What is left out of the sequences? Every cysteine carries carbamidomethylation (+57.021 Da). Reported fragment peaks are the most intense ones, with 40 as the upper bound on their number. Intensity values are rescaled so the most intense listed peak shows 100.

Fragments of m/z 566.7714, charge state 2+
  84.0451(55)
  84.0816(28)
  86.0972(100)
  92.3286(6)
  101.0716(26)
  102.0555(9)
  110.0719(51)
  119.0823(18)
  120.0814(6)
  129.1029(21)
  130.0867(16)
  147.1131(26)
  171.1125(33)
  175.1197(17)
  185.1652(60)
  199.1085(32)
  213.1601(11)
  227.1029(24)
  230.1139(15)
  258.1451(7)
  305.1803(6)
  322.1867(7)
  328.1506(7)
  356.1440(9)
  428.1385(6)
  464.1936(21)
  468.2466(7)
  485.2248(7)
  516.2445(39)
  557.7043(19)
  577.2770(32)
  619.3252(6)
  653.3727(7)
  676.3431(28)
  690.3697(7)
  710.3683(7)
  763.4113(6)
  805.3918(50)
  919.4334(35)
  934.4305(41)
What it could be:
  TPEEVICER, probability 99%
Elemental formula: C46H77N13O18S
Explained intensity: 63%
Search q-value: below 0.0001
Species: Mus musculus
Precursor neutral mass: 1131.528 Da
Stretches of unproven order: C7-E8
Annotation: {"Imm-E-H2O": 84.0451, "Imm-L/I": 86.0972, "Imm-E": 102.0555, "a2": 171.1125, "y1": 175.1197, "VI-CO internal": 185.1652, "b2": 199.1085, "VI internal": 213.1601, "PE internal": 227.1029, "b3": 328.1506, "PEE internal": 356.1440, "y3": 464.1936, "y8²⁺": 516.2445, "y4": 577.2770, "y5": 676.3431, "y6": 805.3918, "y7": 934.4305}

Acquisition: The sample was taken from Mus musculus. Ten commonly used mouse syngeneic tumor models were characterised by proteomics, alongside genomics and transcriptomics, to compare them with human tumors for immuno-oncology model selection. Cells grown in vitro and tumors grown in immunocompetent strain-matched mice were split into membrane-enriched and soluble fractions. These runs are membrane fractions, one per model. Sample details: strain: F9; tumor type: teratocarcinoma; extract: membrane-enriched fraction. Digestion: trypsin. Recorded with HCD fragmentation (instrument: Q Exactive).